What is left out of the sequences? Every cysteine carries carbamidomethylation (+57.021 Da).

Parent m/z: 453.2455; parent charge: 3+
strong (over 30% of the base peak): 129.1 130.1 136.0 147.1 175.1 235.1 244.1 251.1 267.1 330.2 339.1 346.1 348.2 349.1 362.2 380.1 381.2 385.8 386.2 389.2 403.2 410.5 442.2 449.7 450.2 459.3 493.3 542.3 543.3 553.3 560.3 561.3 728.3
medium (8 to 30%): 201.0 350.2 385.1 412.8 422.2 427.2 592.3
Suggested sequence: HPLPDPNQLAQK, probability 0.99
Share of listed intensity explained: 43%; Bonds covered: 7 of 11; Protein: 3-mercaptopyruvate sulfurtransferase (Tery_0556, Q118S0); Protein positions: 71-82; Organism: Trichodesmium erythraeum; Order not fixed by the main ion series: H1-P2, P4-D5, P6-N7, A10-Q11
Fragment annotation:
| m/z | ion |
|---|---|
| 330.2 | b3-H2O |
| 147.1 | y1 |
| 542.3 | b10²⁺ or b5-H2O |
| 348.2 | b3 |
| 560.3 | b5 |
| 386.2 | b7²⁺ |
| 235.1 | b2 |
| 459.3 | y4 |
| 450.2 | b8²⁺ |
| 129.1 | y1-H2O |
| 346.1 | y3 |
| 561.3 | b5 iso1 |
| 427.2 | b4-H2O |

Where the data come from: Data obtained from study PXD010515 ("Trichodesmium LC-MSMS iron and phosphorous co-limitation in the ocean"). organism=Trichodesmium erythraeum IMS101. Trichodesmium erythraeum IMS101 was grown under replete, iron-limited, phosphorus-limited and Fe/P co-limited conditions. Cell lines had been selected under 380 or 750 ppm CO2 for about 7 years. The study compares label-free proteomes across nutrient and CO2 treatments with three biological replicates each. Recorded for this sample: strain: IMS101. The protein sample was treated with trypsin for digestion. Source instrument: Orbitrap Fusion. Fragment tolerance: 0.5 m/z.